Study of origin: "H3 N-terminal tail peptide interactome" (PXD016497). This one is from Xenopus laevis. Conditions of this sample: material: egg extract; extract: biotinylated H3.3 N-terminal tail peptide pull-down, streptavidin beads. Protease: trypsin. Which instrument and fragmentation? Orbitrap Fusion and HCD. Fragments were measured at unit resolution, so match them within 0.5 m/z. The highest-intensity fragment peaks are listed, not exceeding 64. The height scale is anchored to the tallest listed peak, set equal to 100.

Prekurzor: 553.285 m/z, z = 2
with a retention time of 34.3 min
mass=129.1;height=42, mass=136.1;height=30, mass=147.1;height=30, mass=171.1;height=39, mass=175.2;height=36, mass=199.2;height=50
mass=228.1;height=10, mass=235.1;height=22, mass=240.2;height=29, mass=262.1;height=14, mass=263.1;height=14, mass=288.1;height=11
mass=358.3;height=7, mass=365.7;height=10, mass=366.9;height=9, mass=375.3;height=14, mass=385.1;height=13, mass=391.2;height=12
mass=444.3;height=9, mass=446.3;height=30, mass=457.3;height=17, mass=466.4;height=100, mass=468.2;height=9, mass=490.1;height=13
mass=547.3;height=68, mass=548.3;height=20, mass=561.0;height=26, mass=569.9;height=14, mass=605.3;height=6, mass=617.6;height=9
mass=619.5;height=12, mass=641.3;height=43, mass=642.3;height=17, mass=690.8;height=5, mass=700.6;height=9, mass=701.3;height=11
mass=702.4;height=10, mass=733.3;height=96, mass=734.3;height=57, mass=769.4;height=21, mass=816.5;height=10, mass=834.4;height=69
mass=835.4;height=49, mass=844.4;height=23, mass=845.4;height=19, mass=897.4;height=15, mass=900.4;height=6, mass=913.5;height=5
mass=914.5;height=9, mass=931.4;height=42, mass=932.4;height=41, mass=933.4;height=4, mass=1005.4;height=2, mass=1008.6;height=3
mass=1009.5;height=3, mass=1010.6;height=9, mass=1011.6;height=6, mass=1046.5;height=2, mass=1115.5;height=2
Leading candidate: SSPTWTALSR (almost certain, 99%)
Modifications: none
Theoretical neutral mass: 1104.5564 Da
Backbone bonds with an ion: 8 of 9
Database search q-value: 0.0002
Residues the ladder does not order: none
Ions assigned: a2 147.1, y1 175.2, y2 262.1, y3 375.3, y4 446.3, y8++ 466.4, y5 547.3, y5 iso1 548.3, y6 733.3, y6 iso1 734.3, y7-H2O or a8 816.5, y7 834.4, b8 844.4, y8 or b9 931.4